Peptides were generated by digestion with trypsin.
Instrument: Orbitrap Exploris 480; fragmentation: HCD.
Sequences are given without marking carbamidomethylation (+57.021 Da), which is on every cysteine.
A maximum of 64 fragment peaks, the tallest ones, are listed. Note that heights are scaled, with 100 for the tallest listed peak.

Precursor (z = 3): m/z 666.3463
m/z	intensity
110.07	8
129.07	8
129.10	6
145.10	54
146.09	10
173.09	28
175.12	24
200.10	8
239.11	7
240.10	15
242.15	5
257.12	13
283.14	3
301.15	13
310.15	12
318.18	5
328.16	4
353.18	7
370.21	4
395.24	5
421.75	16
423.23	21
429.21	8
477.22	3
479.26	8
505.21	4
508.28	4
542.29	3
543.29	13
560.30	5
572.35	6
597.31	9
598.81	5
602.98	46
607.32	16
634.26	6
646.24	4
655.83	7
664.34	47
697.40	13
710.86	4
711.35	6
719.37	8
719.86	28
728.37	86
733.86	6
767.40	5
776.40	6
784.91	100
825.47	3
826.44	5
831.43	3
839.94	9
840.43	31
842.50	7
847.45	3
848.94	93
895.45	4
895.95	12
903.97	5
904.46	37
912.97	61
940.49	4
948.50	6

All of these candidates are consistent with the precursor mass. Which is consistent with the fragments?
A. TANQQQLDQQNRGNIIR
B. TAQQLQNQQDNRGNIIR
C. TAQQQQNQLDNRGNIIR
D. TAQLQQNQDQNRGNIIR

Best fit: B

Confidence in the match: confident, 99%
Explained peaks: 175.12 (y1) | 572.35 (y5) | 842.50 (y7) | 421.75 (y7^2) | 479.26 (y8^2) | 543.29 (y9^2) | 607.32 (y10^2) | 664.34 (y11^2) | 728.37 (y12^2) | 784.91 (y13^2) | 848.94 (y14^2) | 912.97 (y15^2) | 948.50 (y16^2) | 173.09 (b2) | 301.15 (b3) | 429.21 (b4) | 542.29 (b5) | 825.47 (y7-NH3) | 940.49 (y8-NH3) | 598.81 (y10-NH3^2) | 655.83 (y11-NH3^2) | 719.37 (y12-H2O^2) | 719.86 (y12-NH3^2) | 776.40 (y13-NH3^2) | 839.94 (y14-H2O^2) | 840.43 (y14-NH3^2) | 903.97 (y15-H2O^2) | 904.46 (y15-NH3^2) | 283.14 (b3-H2O) | 145.10 (a2) | 200.10 (internal AQ) | 242.15 (internal QL) | 257.12 (internal QQ) | 328.16 (internal AQQ) | 370.21 (internal QQL)